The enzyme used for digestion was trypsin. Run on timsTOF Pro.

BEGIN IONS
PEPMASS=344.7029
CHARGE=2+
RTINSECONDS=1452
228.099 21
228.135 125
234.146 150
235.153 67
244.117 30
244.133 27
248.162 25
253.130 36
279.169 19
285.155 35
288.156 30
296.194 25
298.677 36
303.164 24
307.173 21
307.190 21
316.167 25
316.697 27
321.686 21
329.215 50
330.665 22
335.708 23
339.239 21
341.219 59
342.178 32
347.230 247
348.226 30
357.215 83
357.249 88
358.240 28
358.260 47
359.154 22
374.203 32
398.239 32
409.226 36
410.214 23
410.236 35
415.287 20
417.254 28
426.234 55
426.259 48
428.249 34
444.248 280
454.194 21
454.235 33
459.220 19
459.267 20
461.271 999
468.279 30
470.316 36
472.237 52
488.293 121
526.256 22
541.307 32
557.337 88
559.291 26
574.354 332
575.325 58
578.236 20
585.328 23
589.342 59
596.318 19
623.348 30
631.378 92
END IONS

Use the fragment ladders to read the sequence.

The uncharged mass of the precursor at m/z 344.7029 (2+) is 687.391 Da.

Starting from water plus a proton (19.018), the y series reads from the C-terminus:
y2 234.146: +215.128 = a gap that could be K + S
y3 347.230: +113.084 = L/I
y4 461.271: +114.041 = N
y5 574.354: +113.083 = L/I
y6 631.378: +57.024 = G
Step from the last y ion to MH+: 57.02 = G

From the N-terminus, the b series, with one proton (1.007) as its origin:
b(n) 228.135: +227.128 = a gap that could be A + R, or L/I + N, or Q + V
b(n) 342.178: +114.043 = N
Final b -> MH+ less water: 328.21 = an open gap

So far the sequence reads GGLNL[215.128], with masses in place of the unread parts. Mass does not tell L from I, so L stands for either.

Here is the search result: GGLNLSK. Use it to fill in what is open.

215.128 = SK (calculated 215.127)
Peptide mass: 687.392 Da (calculated).

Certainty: 0.95
Peaks accounted for: 228.14 b(3), 234.15 y(2), 279.17 y(5)-NH3++, 285.16 int GLN, 307.19 y(6)-H2O++, 329.22 y(3)-H2O, 341.22 int LNL, 342.18 b(4), 347.23 y(3), 398.24 int GLNL, 428.25 int LNLS, 444.25 y(4)-NH3, 461.27 y(4), 557.34 y(5)-NH3, 574.35 y(5), 631.38 y(6)